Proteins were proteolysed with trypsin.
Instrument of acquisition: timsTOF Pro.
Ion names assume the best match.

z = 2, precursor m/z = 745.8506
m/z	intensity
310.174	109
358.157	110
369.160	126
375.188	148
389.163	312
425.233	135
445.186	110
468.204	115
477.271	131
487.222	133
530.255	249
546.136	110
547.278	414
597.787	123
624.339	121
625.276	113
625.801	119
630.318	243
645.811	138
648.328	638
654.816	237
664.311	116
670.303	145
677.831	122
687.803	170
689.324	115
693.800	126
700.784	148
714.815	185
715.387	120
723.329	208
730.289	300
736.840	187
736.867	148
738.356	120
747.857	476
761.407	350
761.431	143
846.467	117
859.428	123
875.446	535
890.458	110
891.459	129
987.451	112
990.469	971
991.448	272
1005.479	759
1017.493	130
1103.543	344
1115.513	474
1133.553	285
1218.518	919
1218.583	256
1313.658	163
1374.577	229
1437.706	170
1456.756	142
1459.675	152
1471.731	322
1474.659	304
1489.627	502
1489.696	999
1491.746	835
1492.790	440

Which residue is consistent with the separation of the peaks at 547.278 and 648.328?
Spacing 101.050 -> threonine (T), residue mass 101.048.

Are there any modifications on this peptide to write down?
No, none.

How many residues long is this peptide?
Its length is 13 residues.

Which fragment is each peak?
547.278 = y5, 648.328 = y6, 761.407 = y7, 890.458 = y8, 1005.479 = y9, 1133.553 = y10, 358.157 = b3, 730.289 = b6, 530.255 = y5-NH3, 630.318 = y6-H2O, 1115.513 = y10-H2O, 468.204 = b4-H2O, 736.840 = precursor-H2O²⁺

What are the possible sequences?
DELQDELTSQNAK 99%

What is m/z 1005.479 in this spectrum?
The peak at m/z 1005.479 is the ion y9, which here means the last 9 residues (DELTSQNAK), charge 1+.

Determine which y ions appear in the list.
y5, y6, y7, y8, y9 and y10.

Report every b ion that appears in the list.
b3 and b6.